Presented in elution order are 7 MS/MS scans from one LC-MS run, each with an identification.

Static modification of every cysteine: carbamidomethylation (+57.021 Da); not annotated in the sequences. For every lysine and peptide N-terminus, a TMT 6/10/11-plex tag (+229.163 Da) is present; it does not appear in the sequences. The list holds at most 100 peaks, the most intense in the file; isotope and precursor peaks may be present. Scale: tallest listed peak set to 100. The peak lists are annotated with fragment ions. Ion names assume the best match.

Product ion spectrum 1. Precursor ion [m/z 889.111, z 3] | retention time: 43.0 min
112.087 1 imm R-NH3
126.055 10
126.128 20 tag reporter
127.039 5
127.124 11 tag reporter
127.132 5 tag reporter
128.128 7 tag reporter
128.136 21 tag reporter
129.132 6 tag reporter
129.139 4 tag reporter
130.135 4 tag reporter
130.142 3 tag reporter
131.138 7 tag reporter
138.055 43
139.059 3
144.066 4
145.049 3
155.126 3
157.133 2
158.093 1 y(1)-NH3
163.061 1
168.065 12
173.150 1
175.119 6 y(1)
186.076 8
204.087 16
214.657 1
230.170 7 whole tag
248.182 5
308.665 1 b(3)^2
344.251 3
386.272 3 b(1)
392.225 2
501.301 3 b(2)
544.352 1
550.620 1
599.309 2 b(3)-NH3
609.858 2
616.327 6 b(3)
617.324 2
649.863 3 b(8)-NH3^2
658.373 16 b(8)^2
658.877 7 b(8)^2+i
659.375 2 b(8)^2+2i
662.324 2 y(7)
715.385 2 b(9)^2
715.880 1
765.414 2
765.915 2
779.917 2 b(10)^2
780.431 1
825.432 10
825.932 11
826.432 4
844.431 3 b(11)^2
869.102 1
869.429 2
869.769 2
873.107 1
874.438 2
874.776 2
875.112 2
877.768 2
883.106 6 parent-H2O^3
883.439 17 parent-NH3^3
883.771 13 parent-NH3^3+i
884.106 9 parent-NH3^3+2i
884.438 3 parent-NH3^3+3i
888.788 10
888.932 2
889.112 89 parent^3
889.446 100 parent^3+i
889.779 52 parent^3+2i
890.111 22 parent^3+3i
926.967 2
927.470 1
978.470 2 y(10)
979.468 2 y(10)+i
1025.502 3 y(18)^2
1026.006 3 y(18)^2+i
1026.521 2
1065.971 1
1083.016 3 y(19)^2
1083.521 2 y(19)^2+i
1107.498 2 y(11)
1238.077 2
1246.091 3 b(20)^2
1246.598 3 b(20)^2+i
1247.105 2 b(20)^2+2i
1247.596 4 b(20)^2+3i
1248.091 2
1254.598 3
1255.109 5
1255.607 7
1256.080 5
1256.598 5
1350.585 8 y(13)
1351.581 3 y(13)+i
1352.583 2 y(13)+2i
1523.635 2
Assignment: RDDLGKGDNEESTQTGNAGSR 0.90
Elemental formula: C100[13C]8H179N33[15N]2O43; Theoretical neutral mass: 2664.3105 Da; Explained intensity: 69%; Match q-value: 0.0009

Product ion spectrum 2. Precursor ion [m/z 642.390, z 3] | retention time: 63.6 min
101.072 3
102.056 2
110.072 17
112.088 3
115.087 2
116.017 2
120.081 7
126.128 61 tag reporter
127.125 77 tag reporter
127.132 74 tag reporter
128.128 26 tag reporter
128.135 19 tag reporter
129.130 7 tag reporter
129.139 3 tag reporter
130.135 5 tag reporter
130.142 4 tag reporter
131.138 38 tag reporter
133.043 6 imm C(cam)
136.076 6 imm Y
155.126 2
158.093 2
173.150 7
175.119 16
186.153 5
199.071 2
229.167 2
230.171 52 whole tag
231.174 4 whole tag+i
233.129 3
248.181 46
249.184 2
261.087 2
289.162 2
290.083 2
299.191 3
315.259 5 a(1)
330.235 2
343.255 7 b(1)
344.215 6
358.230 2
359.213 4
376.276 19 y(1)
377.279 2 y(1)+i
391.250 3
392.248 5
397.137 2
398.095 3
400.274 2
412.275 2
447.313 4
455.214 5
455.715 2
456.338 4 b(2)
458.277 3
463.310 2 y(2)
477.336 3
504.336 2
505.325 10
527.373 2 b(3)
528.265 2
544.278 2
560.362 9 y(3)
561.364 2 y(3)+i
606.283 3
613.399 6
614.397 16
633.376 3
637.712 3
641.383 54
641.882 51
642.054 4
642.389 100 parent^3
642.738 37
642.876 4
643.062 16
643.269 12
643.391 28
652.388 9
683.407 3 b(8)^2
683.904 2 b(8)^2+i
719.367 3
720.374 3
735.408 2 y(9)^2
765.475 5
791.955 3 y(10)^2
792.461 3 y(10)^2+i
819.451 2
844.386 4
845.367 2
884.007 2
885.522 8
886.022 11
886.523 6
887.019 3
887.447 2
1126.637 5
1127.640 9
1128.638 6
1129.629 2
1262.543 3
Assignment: IIACASYKPSK 0.90
Elemental formula: C79[13C]12H152N17[15N]3O22S; Theoretical neutral mass: 1924.1424 Da; Explained intensity: 51%; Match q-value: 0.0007

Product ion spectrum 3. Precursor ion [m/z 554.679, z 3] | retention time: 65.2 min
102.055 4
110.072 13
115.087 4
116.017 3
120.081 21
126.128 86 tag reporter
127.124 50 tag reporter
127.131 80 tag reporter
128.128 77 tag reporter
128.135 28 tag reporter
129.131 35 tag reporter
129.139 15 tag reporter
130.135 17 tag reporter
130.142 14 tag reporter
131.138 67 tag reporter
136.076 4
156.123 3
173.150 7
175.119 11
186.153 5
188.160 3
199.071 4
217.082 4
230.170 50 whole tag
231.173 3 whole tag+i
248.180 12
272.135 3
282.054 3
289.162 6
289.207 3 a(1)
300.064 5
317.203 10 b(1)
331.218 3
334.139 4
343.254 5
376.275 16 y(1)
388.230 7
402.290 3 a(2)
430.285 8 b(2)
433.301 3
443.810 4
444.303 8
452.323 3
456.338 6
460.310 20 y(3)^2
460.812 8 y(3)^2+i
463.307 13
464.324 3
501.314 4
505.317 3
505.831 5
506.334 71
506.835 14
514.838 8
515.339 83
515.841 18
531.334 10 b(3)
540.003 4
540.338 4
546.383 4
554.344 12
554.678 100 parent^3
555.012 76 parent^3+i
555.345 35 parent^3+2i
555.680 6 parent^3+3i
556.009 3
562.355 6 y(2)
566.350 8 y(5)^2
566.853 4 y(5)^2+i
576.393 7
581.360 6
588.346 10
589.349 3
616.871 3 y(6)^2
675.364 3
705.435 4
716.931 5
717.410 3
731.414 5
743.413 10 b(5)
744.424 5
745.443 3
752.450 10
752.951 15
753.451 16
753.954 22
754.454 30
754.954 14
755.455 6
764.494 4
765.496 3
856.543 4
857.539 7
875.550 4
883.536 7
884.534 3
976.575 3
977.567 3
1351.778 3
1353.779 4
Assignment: SLTPDKWK 0.90
Elemental formula: C69[13C]12H131N14[15N]3O19; Theoretical neutral mass: 1661.0121 Da; Explained intensity: 58%; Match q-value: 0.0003

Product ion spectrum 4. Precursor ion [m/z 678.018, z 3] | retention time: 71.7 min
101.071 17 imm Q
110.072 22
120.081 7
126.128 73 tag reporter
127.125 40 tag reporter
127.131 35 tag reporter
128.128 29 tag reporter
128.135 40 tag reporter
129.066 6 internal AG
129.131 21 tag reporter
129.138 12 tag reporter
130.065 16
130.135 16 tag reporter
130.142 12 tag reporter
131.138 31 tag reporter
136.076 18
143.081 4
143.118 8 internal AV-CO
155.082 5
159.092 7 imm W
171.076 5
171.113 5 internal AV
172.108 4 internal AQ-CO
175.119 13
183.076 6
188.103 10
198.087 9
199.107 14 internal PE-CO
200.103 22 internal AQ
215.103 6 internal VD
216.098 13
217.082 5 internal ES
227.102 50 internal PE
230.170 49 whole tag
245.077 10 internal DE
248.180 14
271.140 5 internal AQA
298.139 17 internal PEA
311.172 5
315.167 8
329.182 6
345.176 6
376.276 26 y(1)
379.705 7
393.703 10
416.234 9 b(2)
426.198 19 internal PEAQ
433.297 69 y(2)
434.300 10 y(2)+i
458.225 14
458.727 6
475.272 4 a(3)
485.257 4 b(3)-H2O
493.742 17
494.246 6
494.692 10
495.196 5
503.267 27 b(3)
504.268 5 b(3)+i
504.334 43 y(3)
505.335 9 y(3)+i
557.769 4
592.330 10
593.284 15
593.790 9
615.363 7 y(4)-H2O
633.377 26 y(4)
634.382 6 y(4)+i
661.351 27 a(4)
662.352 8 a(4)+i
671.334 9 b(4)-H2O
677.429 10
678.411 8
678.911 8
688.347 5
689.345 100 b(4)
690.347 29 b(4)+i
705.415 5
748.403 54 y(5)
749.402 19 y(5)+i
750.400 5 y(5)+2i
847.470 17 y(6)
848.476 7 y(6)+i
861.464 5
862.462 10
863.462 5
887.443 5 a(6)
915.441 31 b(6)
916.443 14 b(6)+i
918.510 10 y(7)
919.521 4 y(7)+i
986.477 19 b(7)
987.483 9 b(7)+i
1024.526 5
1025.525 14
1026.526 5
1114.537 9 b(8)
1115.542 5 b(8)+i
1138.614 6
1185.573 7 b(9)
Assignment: GESWPEAQAVDEAGK 0.99
Elemental formula: C83[13C]8H140N20[15N]2O30; Theoretical neutral mass: 2031.0315 Da; Explained intensity: 76%; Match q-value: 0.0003

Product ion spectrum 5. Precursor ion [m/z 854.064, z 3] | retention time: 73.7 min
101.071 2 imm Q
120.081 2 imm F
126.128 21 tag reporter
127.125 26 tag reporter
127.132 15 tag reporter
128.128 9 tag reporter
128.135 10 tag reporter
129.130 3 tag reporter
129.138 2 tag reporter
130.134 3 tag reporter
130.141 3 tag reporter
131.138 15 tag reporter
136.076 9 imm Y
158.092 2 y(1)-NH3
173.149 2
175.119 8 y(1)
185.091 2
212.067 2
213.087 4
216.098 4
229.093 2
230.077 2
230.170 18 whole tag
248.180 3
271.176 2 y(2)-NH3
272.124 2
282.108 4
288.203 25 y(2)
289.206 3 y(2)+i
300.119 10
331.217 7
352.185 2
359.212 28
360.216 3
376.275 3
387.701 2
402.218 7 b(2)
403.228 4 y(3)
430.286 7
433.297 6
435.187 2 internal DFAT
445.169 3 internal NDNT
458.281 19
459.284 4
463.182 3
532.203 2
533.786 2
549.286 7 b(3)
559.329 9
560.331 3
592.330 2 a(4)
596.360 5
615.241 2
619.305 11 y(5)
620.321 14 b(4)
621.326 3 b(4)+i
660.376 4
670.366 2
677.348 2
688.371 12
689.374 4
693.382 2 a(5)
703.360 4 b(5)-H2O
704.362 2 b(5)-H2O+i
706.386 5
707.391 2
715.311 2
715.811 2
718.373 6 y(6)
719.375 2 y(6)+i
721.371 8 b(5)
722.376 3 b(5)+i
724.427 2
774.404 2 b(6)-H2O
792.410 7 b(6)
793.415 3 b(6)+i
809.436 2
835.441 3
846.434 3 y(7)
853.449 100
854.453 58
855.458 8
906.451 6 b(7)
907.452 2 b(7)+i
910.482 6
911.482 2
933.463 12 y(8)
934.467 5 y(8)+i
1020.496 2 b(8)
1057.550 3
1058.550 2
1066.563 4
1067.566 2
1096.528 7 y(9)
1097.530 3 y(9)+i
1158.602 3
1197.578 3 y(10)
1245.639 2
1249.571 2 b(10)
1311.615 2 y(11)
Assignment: GDFATANNNDNTYSQVSEDLR 0.99
Elemental formula: C103[13C]4H163N30[15N]O42; Theoretical neutral mass: 2559.1676 Da; Explained intensity: 45%; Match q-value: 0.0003; Taxon: Canis lupus

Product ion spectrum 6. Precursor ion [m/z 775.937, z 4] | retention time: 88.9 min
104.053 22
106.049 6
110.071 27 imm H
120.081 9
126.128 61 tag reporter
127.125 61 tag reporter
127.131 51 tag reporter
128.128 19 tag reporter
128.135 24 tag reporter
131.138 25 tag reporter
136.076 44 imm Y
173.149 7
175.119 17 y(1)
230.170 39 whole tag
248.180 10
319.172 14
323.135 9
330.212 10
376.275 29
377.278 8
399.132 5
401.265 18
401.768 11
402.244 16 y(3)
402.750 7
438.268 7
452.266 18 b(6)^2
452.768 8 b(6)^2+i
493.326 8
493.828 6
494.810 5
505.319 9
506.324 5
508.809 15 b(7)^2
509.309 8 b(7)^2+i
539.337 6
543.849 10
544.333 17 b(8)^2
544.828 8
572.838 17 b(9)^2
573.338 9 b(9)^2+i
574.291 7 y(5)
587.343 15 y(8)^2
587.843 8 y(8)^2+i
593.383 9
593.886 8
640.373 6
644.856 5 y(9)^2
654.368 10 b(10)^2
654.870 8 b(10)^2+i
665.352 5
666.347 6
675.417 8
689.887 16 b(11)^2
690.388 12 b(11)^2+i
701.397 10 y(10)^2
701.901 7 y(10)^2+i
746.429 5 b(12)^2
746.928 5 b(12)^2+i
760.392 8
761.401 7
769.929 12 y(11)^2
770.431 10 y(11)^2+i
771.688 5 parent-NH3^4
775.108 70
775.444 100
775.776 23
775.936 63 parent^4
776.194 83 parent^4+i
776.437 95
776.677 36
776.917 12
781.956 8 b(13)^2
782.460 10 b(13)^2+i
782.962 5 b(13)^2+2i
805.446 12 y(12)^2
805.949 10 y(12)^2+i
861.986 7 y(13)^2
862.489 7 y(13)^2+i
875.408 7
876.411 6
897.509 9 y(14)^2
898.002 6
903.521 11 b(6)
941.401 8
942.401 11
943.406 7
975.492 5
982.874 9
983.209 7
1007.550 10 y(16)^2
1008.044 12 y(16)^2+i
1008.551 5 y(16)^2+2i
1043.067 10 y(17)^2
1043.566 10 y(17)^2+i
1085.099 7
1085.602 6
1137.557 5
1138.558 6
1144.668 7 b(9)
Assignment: RPYSVAIAGYALAHLDKLEGDNLR 0.99
Elemental formula: C134[13C]8H228N36[15N]2O39; Theoretical neutral mass: 3099.7235 Da; Explained intensity: 56%; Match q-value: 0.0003; Taxon: Canis lupus

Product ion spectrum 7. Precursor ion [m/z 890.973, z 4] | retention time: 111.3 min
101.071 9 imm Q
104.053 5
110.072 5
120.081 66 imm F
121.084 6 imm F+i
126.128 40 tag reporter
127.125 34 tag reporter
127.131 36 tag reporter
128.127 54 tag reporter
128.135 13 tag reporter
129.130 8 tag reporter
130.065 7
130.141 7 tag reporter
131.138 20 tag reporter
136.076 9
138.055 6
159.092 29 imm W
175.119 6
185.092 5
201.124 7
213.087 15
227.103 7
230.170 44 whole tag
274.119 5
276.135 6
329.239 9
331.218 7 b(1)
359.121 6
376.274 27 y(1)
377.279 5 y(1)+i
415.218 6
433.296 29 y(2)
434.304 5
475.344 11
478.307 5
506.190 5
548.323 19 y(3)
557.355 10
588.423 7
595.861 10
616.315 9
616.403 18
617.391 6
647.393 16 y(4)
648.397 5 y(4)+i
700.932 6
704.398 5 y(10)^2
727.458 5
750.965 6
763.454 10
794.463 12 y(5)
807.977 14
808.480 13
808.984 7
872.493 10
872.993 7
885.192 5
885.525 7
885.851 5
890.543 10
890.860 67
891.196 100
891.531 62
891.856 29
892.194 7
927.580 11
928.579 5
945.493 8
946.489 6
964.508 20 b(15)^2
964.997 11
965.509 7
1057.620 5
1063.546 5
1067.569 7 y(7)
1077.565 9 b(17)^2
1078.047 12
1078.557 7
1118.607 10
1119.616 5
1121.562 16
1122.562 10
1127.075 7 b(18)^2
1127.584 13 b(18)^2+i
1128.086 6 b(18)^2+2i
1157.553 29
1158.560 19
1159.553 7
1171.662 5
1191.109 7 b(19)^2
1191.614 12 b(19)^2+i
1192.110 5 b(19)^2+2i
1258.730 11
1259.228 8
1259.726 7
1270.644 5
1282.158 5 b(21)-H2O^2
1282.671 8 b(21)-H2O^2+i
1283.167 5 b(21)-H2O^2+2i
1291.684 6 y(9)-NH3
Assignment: TPEITCVVLDLGREDPEVQISWFVDGK 0.99
Elemental formula: C154[13C]8H256N36[15N]2O49S; Theoretical neutral mass: 3559.8638 Da; Explained intensity: 44%; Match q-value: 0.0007

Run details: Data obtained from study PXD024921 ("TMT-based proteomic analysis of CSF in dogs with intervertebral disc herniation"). The specimen is from Canis lupus familiaris. The study profiles cerebrospinal fluid proteins in dogs with intervertebral disc herniation and in healthy control dogs, to find disease-related proteins and pathways. Nine affected and six healthy dogs were labelled with TMT 10-plex across two multiplexed experiments, each including a pooled internal standard. Metabolomics was done separately. Conditions of this sample: material: cerebrospinal fluid; multiplexed groups: intervertebral disc herniation and healthy control, with pooled internal standard. The digest was prepared with trypsin. MS instrument: Q Exactive Plus.